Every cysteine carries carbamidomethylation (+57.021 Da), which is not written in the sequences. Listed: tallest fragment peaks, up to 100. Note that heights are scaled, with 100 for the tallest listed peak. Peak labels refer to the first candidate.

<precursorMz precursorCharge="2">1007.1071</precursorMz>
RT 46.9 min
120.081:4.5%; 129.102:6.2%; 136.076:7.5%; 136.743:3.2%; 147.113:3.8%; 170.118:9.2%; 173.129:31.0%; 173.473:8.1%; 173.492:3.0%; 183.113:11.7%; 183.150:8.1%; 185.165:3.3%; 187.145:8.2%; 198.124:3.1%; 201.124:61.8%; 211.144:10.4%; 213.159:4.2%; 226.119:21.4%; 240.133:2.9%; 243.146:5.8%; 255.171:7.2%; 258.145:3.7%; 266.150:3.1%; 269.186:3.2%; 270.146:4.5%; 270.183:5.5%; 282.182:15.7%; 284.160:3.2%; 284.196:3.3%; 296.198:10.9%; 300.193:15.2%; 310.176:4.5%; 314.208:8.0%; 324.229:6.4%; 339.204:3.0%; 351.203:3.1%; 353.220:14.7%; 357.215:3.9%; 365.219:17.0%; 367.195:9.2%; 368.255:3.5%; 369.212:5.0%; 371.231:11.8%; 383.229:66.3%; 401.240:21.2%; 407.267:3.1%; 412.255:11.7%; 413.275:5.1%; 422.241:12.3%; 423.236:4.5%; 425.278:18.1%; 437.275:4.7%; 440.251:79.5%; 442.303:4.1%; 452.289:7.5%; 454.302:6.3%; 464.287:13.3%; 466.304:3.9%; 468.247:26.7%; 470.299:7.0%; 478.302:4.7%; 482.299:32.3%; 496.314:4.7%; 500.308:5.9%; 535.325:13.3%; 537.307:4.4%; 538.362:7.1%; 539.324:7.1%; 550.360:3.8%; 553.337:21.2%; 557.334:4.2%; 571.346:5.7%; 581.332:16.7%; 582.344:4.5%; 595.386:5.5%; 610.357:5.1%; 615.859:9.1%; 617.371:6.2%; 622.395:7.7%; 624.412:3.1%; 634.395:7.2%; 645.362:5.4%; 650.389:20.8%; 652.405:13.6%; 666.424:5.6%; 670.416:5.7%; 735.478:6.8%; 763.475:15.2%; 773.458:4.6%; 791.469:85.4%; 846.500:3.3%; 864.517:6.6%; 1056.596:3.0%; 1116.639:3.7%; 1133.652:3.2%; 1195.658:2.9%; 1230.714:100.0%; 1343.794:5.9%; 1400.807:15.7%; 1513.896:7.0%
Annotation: 147.113 y1 +K, 310.176 y2 +Y, 367.195 y3 +G, 468.247 y4 +T, 581.332 y5 +I, 791.469 y7 +PI, 1133.652 y9 +QK(+86.04), 1230.714 y10 +P, 615.859 y10^2, 1343.794 y11 +I, 1400.807 y12 +G, 1513.896 y13 +L, 201.124 b2 +SL, 300.193 b3 +V, 401.240 b4 +T, 500.308 b5 +V, 670.416 b7 +LG, 129.102 y1-H2O, 773.458 y7-H2O, 1116.639 y9-NH3, 183.113 b2-H2O, 282.182 b3-H2O, 383.229 b4-H2O, 482.299 b5-H2O, 595.386 b6-H2O, 652.405 b7-H2O, 173.129 a2, 183.150 int. IP-CO, 185.165 int. LV-CO, 198.124 int. PQ-CO, 211.144 int. IP, 213.159 int. LV, 226.119 int. PQ, 270.183 int. VLG, 284.196 int. LGI, 296.198 int. LVT-H2O, 314.208 int. LVT, 324.229 int. PII, 339.204 int. IPQ, 371.231 int. TVLG, 413.275 int. LVTV, 425.278 int. K(+86.04)PI, 440.251 int. PQK(+86.04), 537.307 int. PQK(+86.04)P, 538.362 int. K(+86.04)PII, 553.337 int. IPQK(+86.04), 645.362 int. PIITGY, 650.389 int. PQK(+86.04)PI, 763.475 int. PQK(+86.04)PII, 136.076 immonium Y
Call: SLVTVLGIPQK(+86.04)PIITGYK
Est. probability: 90%
Chemical formula: C95H161N21O26; Share of listed intensity explained: 74%; Bond coverage: 14 of 17; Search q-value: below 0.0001; Neutral mass: 2012.200 Da; Order not shown by the fragments: S1-L2, Q10-K11, P12-I13

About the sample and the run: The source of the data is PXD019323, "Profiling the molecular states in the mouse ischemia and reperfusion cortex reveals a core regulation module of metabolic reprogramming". Source species: Mus musculus. Brain tissue lysed in 8 M urea, reduced, alkylated, trypsin digested; lactylpeptides enriched with pan anti-lactyllysine antibody beads; nanoLC (EASY-nLC 1000, 15 cm C18) on Q Exactive Plus, DDA top 12. Digestion enzyme: trypsin. For these measurements the instrument was Q Exactive Plus and fragmentation was done by HCD.